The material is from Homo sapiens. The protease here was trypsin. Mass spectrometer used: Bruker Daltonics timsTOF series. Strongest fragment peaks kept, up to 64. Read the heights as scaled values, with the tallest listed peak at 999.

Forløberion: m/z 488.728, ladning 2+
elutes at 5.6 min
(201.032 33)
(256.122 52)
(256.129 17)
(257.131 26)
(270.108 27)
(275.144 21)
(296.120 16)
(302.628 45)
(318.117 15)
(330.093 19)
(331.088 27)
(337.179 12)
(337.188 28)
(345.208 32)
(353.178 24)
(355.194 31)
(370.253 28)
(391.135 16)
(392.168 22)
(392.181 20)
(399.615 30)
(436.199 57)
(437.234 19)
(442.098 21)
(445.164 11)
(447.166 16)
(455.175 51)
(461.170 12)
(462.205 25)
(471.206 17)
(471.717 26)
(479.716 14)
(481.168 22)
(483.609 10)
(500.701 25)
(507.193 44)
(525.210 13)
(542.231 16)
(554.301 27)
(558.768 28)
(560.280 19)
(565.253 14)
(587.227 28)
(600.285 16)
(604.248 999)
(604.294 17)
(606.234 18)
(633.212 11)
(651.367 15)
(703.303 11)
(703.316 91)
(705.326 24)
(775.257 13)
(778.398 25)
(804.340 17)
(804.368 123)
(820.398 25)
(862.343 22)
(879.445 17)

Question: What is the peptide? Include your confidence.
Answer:
1) ATTVPDGC(cam)R (99%)

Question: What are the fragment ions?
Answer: 392.168: y(3) | 507.193: y(4) | 604.248: y(5) | 302.628: y(5)²⁺ | 703.316: y(6) | 804.368: y(7) | 318.117: y(2)-NH3 | 587.227: y(5)-NH3 | 256.129: b(3)-H2O | 355.194: b(4)-H2O | 479.716: p-H2O²⁺ | 270.108: int. PDG

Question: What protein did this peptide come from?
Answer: Retinoic acid-induced protein 3 (GPRC5A, Q8NFJ5), residues 2 to 10.